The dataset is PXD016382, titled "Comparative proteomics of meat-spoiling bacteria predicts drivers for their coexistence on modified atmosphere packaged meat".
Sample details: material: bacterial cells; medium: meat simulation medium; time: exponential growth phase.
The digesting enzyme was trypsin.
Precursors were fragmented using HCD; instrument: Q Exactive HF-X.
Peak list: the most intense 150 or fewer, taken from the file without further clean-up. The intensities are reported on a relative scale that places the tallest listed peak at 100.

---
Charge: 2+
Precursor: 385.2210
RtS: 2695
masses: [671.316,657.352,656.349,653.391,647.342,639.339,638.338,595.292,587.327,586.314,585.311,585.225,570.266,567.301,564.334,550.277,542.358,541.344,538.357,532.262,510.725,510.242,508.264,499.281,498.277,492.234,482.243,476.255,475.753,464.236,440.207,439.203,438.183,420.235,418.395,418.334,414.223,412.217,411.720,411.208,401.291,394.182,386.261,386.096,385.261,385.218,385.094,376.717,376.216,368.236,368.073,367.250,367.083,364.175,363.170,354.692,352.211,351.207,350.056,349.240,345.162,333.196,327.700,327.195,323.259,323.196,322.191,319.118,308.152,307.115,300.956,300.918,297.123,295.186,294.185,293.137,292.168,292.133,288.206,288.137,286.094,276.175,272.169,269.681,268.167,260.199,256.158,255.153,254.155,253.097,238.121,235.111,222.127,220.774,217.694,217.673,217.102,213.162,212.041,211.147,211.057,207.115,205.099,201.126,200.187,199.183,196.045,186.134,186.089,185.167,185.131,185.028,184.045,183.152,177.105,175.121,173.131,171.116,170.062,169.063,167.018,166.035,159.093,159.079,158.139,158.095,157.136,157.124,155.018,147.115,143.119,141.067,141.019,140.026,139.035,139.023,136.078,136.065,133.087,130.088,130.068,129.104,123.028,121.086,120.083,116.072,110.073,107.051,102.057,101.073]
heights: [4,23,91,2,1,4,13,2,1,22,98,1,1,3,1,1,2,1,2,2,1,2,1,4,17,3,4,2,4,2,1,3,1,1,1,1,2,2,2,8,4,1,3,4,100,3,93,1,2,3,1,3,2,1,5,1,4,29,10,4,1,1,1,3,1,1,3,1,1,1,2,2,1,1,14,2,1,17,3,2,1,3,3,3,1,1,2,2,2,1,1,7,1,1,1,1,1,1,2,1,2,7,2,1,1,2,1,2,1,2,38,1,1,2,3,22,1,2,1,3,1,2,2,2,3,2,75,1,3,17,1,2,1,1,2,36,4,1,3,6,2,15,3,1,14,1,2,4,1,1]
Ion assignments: y1 +K at 147.115 | y2 +F at 294.185 | y3 +G at 351.207 | y4 +F at 498.277 | y5 +S at 585.311 | y6 +A at 656.349 | b2 +LA at 185.131 | y1-H2O at 129.104 | y1-NH3 at 130.088 | y2-H2O at 276.175 | y3-H2O at 333.196 | y5-H2O at 567.301 | y6-H2O at 638.338 | b3-H2O at 254.155 | a2 at 157.136 | parent-H2O²⁺ at 376.216 | parent²⁺ at 385.218 | int(AS-H2O) at 141.067 | int(AS) at 159.079 | int(FG-CO) at 177.105 | int(FG) at 205.099 | int(SF-CO) at 207.115 | int(SF-H2O) at 217.102 | int(SF) at 235.111 | int(SFG) at 292.133 | int(ASFG) at 363.170 | int(SFGF) at 439.203 | imm F at 120.083 | imm F 13C at 121.086 | a2 13C at 158.139 | b2 13C at 186.134 | int(SFG) 13C at 293.137 | y2 13C at 295.186 | y3 13C at 352.211 | int(ASFG) 13C at 364.175 | parent-H2O²⁺ 13C at 376.717 | int(SFGF) 13C at 440.207 | y4 13C at 499.281 | y5 13C at 586.314 | y6-H2O 13C at 639.339 | y6 13C at 657.352
First choice: LASFGFK [0.99]
Modified residues: none; Chemical formula: C38H56N8O9; Precursor mass error: +13.5 ppm; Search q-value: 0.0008; From protein: ABC transporter ATP-binding protein (RAK27_16600, A0AAW9K380); Residues: 244-250; Taxon: Carnobacterium maltaromaticum; Observed mass: 768.427 Da